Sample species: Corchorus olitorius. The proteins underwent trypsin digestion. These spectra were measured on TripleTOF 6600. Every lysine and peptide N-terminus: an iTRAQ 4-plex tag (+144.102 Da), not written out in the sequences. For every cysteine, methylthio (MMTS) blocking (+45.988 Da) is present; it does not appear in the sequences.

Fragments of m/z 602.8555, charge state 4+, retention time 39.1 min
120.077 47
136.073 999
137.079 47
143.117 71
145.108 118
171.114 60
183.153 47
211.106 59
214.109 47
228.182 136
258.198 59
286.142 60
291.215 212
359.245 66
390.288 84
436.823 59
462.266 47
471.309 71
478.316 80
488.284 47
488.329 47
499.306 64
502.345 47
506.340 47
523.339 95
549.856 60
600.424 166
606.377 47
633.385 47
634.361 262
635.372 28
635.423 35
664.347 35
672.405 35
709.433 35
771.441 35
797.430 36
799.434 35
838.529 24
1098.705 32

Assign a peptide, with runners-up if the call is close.
LTFQYVGLDEPEKPIVK (prob. 99%)

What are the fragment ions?
136.07 [immonium Y]; 634.36 [b4]; 291.22 [y1]; 600.42 [y4]; 145.11 [intact tag]; 390.29 [y2]; 478.32 [a3]; 143.12 [internal-GL-CO]; 359.25 [b2]; 171.11 [internal-GL]; 286.14 [internal-GLD]; 549.86 [y7++]; 258.20 [b1]; 606.38 [a4]; 797.43 [b5]; 709.43 [internal-PEKPI]; 1098.71 [y7]

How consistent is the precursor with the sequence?
A theoretical m/z of 602.8505 puts the error at +8.3 ppm.

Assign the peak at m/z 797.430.
Identity of m/z 797.430: b5 - the first 5 residues (LTFQY), charge 1+.

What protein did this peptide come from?
Amine oxidase (COLO4_38071, A0A1R3FX83), residues 55 to 71 (other genes whose proteins hold it: 1).

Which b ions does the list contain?
b1, b2, b4 and b5.